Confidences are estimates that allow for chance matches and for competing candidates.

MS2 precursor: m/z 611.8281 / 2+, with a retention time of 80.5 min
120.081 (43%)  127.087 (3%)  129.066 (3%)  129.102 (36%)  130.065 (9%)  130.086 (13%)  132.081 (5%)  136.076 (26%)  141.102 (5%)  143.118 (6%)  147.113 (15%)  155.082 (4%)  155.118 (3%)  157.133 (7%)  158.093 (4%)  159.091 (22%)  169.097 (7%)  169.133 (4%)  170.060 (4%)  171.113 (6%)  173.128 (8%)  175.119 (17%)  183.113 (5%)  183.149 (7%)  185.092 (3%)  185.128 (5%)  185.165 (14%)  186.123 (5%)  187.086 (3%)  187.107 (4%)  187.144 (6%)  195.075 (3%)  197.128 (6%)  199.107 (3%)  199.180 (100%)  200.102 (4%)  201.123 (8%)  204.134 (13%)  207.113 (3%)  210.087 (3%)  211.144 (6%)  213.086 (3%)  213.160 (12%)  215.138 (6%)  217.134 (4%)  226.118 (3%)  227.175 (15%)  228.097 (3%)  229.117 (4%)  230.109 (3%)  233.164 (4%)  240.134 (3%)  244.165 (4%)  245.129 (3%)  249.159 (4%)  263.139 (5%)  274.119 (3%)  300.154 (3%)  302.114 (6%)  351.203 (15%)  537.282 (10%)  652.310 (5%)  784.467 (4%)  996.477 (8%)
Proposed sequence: LIGSTVDWFGK
Est. probability: 0.99
PTMs: none
Molecular formula: C58H87N13O16
Error: +1.9 ppm
Bond coverage: 6 of 10
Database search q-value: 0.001
Source protein: Plastocyanin-like domain-containing protein (NIDE3937, D8P7X5)
Protein positions: 579-589
Precursor neutral mass: 1221.642 Da
Order not fixed by the main ion series: G3-V6
Peak assignments: imm F = 120.081, y1-H2O = 129.102, y1-NH3 = 130.086, int. IG-CO = 143.118, y1 = 147.113, imm W = 159.091, int. IG = 171.113, int. TV-CO = 173.128, int. TV-H2O = 183.113, y2-H2O = 186.123, y2-NH3 = 187.107, a2 = 199.180, int. TV = 201.123, y2 = 204.134, b2 = 227.175, int. DW-CO = 274.119, int. DW = 302.114, y3 = 351.203, y4 = 537.282, y5 = 652.310, y9 = 996.477

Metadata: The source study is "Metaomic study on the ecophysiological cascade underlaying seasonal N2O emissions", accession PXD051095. Enzyme used for proteolysis: trypsin. Spectra from Q Exactive Plus, fragmentation method HCD.